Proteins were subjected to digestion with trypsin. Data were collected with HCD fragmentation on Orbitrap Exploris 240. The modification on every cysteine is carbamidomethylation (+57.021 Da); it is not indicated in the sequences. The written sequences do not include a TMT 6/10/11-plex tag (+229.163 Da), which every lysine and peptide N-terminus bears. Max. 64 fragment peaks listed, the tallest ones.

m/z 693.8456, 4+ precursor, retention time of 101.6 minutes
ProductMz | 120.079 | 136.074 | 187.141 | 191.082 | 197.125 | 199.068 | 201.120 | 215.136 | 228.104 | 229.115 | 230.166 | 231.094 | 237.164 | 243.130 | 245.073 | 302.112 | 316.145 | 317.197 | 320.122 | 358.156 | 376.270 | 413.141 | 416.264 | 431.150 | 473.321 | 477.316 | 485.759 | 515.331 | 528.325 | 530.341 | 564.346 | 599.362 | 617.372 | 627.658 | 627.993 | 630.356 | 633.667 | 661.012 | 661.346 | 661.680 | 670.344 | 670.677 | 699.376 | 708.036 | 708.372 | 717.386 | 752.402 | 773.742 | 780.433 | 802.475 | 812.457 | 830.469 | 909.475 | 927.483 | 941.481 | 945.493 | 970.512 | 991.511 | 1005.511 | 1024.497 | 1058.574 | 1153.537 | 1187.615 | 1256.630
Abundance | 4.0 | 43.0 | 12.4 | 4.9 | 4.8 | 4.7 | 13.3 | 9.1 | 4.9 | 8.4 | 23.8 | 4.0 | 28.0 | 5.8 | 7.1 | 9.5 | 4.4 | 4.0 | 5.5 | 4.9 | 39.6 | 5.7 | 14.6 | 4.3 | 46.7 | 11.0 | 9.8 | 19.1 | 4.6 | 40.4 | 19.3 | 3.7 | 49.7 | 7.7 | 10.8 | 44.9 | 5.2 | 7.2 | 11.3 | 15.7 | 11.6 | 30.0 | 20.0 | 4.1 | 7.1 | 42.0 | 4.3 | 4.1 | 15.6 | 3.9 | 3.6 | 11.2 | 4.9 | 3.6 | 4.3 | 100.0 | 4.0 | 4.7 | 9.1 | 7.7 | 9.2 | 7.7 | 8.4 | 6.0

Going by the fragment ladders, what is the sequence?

The precursor at m/z 693.8456, charge 4+, has a neutral mass of 2771.353 Da.

Series: y; read from: C-terminus; start: water plus a proton (19.018):
y1 376.270: +357.252 = K(+229.16)
y2 473.321: +97.051 = P
y3 530.341: +57.020 = G
y4 617.372: +87.031 = S
y5 780.433: +163.061 = Y
y6 909.475: +129.042 = E
y7 1024.497: +115.022 = D
y8 1153.537: +129.040 = E
Subtract the last y ion from the whole peptide (MH+): 1618.82 = an unresolved gap

Starting from a proton (1.007), the b series reads from the N-terminus:
b1 317.197: +316.190 = S with the terminal +229.16
b2 416.264: +99.067 = V
b3 515.331: +99.067 = V
b4 630.356: +115.025 = D
b5 717.386: +87.030 = S
b6 830.469: +113.083 = L/I
b7 945.493: +115.024 = D
b8 1058.574: +113.081 = L/I
b9 1187.615: +129.041 = E

Joining the ladders at b 1187.615 and y 1153.537: 432.22 = an unresolved gap

These steps get as far as SVVDSLDLE{432.22}EDEYSGPK, leaving the gaps open. Read L as L or I.

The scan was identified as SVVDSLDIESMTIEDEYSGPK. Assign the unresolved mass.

- SMTI: calculated 432.204, observed 432.22
Its calculated mass is 2771.383 Da, and the precursor gives 2771.353.

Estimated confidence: 0.99
Peaks accounted for: 136.07 is immonium Y, 187.14 is int(TI-CO), 197.13 is int(TI-H2O), 201.12 is int(SL), 215.14 is int(TI), 229.12 is int(LD), 230.17 is cleaved tag, 237.16 is y2²⁺, 243.13 is int(IE), 245.07 is int(ED), 302.11 is int(SMT-H2O), 316.15 is int(DSL), 317.20 is b1, 320.12 is int(SMT), 358.16 is int(DIE), 376.27 is y1, 416.26 is b2, 473.32 is y2, 515.33 is b3, 530.34 is y3, 599.36 is y4-H2O, 617.37 is y4, 630.36 is b4, 699.38 is b5-H2O, 717.39 is b5, 780.43 is y5, 802.48 is a6, 812.46 is b6-H2O, 830.47 is b6, 909.48 is y6, 927.48 is b7-H2O, 945.49 is b7, 1024.50 is y7, 1058.57 is b8, 1153.54 is y8, 1187.62 is b9, 1256.63 is b10-H2O